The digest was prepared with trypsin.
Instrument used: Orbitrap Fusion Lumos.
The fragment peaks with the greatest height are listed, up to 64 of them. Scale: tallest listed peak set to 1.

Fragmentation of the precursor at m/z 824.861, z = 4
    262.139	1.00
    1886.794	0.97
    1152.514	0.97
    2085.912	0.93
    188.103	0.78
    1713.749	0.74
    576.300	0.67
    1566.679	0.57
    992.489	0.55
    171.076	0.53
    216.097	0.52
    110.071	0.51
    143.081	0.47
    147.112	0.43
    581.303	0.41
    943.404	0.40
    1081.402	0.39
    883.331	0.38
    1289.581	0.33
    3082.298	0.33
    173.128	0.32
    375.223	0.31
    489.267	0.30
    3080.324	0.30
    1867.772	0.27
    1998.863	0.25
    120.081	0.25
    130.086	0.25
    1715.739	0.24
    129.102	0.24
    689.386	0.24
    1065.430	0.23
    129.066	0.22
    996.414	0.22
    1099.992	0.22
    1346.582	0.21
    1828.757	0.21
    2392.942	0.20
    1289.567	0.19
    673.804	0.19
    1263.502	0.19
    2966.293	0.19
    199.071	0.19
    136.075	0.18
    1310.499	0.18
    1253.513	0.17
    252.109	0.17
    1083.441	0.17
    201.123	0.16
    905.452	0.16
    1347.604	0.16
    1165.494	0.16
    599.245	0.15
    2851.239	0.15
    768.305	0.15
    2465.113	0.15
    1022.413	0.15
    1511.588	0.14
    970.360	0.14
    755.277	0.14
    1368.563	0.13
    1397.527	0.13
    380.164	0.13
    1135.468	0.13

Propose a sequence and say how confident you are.
NTDDC(cam)LNHQISIGDFGYGHC(cam)SSEISNIDK
Estimated confidence: 99%

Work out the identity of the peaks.
262.139	y2
1152.514	y10
2085.912	y19
188.103	a2
1713.749	y15
576.300	y5
1566.679	y14
992.489	y9
216.097	b2
110.071	Imm-H
147.112	y1
943.404	y17 2+
1081.402	b9-NH3
1289.581	y11
173.128	internal-IS-CO
375.223	y3
489.267	y4
1867.772	y17-H2O
1998.863	y18
120.081	Imm-F
130.086	y1-NH3
129.102	y1-H2O
689.386	y6
1099.992	y20 2+
1346.582	y12
1828.757	y16
673.804	y12 2+
2966.293	y26
199.071	b2-NH3
136.075	Imm-Y
252.109	internal-NH
201.123	internal-IS
905.452	y8
2851.239	y25
970.360	b8
380.164	internal-NHQ

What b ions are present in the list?
b2 and b8.

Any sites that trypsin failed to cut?
There are none.